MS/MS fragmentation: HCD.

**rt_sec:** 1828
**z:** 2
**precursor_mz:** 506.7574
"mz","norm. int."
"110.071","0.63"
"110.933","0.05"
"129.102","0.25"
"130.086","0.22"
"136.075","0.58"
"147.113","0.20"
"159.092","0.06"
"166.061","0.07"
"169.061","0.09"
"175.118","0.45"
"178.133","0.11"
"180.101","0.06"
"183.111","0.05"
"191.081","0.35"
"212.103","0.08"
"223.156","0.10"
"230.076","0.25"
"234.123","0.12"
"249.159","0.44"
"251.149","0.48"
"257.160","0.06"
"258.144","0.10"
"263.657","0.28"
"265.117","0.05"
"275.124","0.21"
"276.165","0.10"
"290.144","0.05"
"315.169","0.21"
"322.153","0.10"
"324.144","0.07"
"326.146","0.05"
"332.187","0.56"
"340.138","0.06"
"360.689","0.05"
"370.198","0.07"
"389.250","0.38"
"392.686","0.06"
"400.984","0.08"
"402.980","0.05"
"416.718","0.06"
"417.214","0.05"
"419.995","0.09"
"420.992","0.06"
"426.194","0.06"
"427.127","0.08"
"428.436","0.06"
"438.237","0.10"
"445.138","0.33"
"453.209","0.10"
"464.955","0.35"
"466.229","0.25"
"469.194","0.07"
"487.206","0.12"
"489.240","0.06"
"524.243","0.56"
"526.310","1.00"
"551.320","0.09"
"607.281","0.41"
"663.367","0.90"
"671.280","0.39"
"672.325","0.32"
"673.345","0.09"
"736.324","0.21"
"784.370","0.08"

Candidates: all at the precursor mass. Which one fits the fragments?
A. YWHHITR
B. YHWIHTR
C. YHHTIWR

A, sequence YWHHITR.

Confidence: 0.95
Peak labels:
mz,ion
175.118,y1
276.165,y2
389.250,y3
526.310,y4
263.657,y4++
663.367,y5
332.187,y5++
487.206,b3
416.718,y6-NH3++
469.194,b3-H2O
322.153,a2
223.156,int(HI-CO)
251.149,int(HI)
275.124,int(HH)
324.144,int(WH)
110.071,immonium H
136.075,immonium Y
159.092,immonium W